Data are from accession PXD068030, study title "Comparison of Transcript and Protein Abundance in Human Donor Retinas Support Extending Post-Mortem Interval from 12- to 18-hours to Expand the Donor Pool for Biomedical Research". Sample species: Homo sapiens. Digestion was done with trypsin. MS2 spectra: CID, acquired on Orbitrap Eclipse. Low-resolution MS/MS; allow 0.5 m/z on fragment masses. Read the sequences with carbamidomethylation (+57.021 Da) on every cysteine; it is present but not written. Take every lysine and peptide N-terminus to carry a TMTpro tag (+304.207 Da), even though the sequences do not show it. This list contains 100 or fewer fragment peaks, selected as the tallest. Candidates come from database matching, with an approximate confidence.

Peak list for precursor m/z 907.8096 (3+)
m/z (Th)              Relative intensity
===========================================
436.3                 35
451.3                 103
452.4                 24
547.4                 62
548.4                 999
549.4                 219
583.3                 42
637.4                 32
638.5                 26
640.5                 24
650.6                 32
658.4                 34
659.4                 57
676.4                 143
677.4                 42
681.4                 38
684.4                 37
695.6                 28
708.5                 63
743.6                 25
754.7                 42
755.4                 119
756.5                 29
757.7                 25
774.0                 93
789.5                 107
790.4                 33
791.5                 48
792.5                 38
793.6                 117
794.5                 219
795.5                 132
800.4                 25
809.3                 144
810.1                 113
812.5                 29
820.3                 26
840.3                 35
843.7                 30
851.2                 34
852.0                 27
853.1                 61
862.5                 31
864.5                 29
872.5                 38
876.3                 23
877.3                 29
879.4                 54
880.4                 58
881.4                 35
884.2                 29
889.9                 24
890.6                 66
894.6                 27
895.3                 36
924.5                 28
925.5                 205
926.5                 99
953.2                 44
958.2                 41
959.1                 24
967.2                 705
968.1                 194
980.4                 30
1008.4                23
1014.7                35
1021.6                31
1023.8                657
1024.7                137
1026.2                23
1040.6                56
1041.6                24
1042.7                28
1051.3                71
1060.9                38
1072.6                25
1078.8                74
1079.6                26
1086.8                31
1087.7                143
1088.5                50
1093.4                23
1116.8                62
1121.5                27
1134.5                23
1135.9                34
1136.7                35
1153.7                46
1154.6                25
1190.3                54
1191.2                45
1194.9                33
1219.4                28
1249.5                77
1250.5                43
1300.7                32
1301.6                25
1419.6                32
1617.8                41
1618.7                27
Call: MFTAGIDLM[Oxidation]DMASDILQPK (prob. 95%) / MFTAGIDLMDM[Oxidation]ASDILQPK (prob. 5%)
Elemental formula: C107[13C]14H199N23[15N]4O36S3
Calculated monoisotopic mass: 2720.4084 Da
Share of listed intensity explained: 62%
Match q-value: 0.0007
Organism: Homo sapiens
Order not shown by the fragments: D10-M11, S13-I15
Marked peaks for the leading candidate:
- b(1), 436.3
- y(1), 451.3
- y(1) 13C, 452.4
- y(2), 548.4
- y(2) 13C, 549.4
- b(2), 583.3
- y(3)-H2O, 658.4
- y(3)-NH3, 659.4
- y(3), 676.4
- y(3) 13C, 677.4
- b(3), 684.4
- b(4), 755.4
- b(4) 13C, 756.5
- b(11)++, 774.0
- y(4), 789.5
- y(4) 13C, 790.4
- b(5)-H2O, 794.5
- b(5)-H2O 13C, 795.5
- b(12)++, 809.3
- b(5), 812.5
- b(6), 925.5
- b(6) 13C, 926.5
- b(15)++, 967.2
- b(16)++, 1023.8
- b(7), 1040.6
- b(7) 13C, 1041.6
- b(17)++, 1087.7
- b(8), 1153.7
- b(8) 13C, 1154.6
- b(9), 1300.7
- b(9) 13C, 1301.6
- b(12), 1617.8
- b(12) 13C, 1618.7